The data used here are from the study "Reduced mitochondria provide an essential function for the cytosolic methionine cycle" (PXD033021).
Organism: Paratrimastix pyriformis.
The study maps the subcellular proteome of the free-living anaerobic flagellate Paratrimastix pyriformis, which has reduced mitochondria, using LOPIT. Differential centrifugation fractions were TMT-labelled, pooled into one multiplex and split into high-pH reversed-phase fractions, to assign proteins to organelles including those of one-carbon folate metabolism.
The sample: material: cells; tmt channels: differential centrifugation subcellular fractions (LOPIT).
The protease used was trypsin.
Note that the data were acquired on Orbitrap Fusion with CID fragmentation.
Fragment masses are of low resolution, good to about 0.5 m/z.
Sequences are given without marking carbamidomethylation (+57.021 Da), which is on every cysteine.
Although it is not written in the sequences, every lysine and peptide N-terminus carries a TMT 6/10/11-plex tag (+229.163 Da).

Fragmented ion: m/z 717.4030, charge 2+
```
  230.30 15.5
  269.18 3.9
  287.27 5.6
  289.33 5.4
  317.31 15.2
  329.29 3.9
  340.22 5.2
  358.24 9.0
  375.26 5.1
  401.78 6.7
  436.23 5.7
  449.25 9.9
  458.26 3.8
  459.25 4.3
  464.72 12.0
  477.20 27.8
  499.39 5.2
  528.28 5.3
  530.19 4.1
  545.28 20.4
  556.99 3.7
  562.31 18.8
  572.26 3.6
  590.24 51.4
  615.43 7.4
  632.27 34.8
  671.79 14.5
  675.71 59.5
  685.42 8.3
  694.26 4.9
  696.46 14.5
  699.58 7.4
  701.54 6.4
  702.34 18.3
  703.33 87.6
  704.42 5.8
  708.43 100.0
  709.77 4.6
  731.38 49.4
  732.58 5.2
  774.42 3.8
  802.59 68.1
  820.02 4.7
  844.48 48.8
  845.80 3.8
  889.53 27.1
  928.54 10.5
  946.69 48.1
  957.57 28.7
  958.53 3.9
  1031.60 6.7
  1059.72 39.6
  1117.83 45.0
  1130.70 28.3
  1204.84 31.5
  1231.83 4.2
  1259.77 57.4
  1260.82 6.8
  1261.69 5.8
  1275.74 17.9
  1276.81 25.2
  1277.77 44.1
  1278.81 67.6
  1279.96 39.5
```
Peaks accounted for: 375.26 = y3 +AER; 545.28 = y5 +GL; 632.27 = y6 +S; 731.38 = y7 +V; 844.48 = y8 +I; 957.57 = y9 +L; 1117.83 = y10 +C; 317.31 = b1 +S; 477.20 = b2 +C; 590.24 = b3 +L; 703.33 = b4 +I; 802.59 = b5 +V; 889.53 = b6 +S; 946.69 = b7 +G; 1059.72 = b8 +L; 1130.70 = b9 +A; 1259.77 = b10 +E; 287.27 = y2-NH3; 358.24 = y3-NH3; 528.28 = y5-NH3; 615.43 = y6-NH3; 459.25 = b2-H2O; 572.26 = b3-H2O; 685.42 = b4-H2O; 928.54 = b7-H2O; 289.33 = a1; 449.25 = a2; 562.31 = a3; 774.42 = a5; 1031.60 = a8; 708.43 = parent-H2O^2+; 704.42 = b4 isotope; 732.58 = y7 isotope; 958.53 = y9 isotope; 1260.82 = b10 isotope
Sequence: SCLIVSGLAER 99%
Elemental formula: C58[13C]4H109N16[15N]O19S
Cleavages seen: 10 of 10
Taxon: Paratrimastix pyriformis
Observed mass: 1432.791 Da
Residues the ladder does not order: none